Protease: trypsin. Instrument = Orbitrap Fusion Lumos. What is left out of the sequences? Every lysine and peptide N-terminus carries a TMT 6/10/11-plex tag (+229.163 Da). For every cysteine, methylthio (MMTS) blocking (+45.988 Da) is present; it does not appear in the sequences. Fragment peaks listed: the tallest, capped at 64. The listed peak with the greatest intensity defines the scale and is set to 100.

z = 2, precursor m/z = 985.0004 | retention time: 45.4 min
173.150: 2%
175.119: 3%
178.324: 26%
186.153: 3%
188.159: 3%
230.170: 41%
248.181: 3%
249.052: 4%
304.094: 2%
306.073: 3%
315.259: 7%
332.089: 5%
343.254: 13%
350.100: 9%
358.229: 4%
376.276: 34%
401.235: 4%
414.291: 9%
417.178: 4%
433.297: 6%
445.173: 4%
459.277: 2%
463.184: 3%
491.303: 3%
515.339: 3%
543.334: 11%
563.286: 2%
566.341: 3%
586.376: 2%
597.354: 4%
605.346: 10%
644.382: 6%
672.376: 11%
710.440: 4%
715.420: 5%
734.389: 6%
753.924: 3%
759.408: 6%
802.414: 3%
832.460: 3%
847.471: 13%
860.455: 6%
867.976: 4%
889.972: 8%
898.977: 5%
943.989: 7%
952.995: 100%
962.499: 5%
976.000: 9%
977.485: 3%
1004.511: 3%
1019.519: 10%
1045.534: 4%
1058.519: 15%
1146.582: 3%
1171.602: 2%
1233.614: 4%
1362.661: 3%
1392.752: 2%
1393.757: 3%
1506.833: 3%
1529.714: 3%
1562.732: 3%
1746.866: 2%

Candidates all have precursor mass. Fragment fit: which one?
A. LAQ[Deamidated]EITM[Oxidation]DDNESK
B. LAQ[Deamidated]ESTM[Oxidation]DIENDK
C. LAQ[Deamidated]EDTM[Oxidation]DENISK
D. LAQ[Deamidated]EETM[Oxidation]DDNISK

Chosen: B (LAQ[Deamidated]ESTM[Oxidation]DIENDK). Matching the b and y ions to the spectrum gives 5 for A, 12 for B, 5 for C and 5 for D.

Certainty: confident, 99%
Fragment annotation:
376.276: y1
491.303: y2
605.346: y3
734.389: y4
847.471: y5
962.499: y6
343.254: b1
414.291: b2
543.334: b3
672.376: b4
759.408: b5
860.455: b6
1045.534: y7-CH4SO
1146.582: y8-CH4SO
1233.614: y9-CH4SO
1362.661: y10-CH4SO
1562.732: y12-CH4SO
1058.519: b8-CH4SO
1171.602: b9-CH4SO
1529.714: b12-CH4SO
315.259: a1
515.339: a3
644.382: a4
832.460: a6
952.995: p-CH4SO²⁺
230.170: whole tag